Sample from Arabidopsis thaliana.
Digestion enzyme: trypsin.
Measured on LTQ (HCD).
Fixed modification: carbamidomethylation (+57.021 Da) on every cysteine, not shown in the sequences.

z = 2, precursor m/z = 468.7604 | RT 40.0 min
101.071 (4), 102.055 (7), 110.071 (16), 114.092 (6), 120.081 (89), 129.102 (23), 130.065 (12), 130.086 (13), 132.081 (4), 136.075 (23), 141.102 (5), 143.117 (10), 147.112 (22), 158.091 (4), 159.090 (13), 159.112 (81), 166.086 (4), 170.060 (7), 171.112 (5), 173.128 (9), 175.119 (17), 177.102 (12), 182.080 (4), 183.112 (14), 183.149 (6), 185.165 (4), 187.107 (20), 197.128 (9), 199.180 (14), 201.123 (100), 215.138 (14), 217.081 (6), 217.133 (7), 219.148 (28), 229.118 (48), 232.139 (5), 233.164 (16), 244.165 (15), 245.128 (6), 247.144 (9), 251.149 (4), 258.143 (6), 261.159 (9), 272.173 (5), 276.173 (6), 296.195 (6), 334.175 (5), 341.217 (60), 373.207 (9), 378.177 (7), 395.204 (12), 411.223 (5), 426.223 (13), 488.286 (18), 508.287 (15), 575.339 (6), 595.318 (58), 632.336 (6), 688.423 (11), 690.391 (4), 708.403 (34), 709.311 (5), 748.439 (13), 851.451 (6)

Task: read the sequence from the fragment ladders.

Precursor m/z 468.7604, charge 2+, neutral mass 935.506 Da.

Beginning at water plus a proton (19.018), read the y ions from the C-terminus:
y1 175.119: +156.101 = R
y2 232.139: +57.020 = G
y3 395.204: +163.065 = Y
y4 508.287: +113.083 = L/I
y5 595.318: +87.031 = S
y6 708.403: +113.085 = L/I
From: last y ion; to: whole peptide (MH+); difference: 228.11 = possibly D + L/I, or E + V, or M + P

That gives [228.11 Da]LSLYGR; these steps do not settle the rest. L = Leu or Ile.

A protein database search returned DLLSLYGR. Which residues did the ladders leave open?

The gap of 228.11 is DL, calculated 228.111.
The whole peptide comes to 935.508 Da, against 935.506 measured.

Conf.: high, 99%
Labelled peaks:
ion	m/z
imm(Y)	136.08
y1-NH3+	158.09
y1+	175.12
a2+	201.12
b2+	229.12
y2+	232.14
internal LYG	334.18
y3-NH3+	378.18
y3+	395.20
b4-H2O+	411.22
y4+	508.29
y5+	595.32
y6-H2O+	690.39
y6+	708.40